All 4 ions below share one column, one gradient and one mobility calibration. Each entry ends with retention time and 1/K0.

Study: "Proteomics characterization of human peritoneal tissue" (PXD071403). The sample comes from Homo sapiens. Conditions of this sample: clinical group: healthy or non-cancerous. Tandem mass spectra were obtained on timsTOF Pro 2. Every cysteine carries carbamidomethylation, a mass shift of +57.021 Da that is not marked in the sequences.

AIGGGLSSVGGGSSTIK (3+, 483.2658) RT 15.9 min; 1/K0 = 0.752
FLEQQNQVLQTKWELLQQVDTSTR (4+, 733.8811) RT 31.7 min; 1/K0 = 0.893
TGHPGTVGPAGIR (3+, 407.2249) RT 7.6 min; 1/K0 = 0.732
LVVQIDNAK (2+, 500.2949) RT 13.6 min; 1/K0 = 0.815